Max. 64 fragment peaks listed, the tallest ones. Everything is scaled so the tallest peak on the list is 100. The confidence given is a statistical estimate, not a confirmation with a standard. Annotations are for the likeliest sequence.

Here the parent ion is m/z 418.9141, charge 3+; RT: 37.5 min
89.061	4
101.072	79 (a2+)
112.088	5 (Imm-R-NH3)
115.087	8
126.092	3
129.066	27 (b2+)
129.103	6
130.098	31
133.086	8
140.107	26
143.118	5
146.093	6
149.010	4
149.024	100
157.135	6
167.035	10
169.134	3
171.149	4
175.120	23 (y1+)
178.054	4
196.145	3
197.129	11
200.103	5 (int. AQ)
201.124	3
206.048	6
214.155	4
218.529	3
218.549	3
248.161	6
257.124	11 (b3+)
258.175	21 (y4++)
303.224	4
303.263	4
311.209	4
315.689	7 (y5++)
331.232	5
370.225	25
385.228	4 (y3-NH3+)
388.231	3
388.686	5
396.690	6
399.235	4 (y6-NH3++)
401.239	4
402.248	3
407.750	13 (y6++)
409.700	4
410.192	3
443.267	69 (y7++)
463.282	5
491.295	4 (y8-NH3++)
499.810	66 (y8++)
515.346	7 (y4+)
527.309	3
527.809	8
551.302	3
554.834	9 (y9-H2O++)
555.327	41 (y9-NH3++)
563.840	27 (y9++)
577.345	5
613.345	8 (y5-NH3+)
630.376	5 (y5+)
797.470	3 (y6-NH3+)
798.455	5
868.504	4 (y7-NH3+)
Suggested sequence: GAQLAK[Propionyl]DIARR
Estimated confidence: fairly confident, 90%
Lower-ranked matches: none found
Error: +0.0 ppm | Bond coverage: 7 of 10 | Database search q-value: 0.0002 | Taxon: Homo sapiens | Order not fixed by the main ion series: G1-A2, I8-R10

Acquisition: Sample source (organism): Homo sapiens. Recorded for this sample: run type: blank. The proteins were cleaved with trypsin. These are HCD spectra acquired on Q Exactive HF.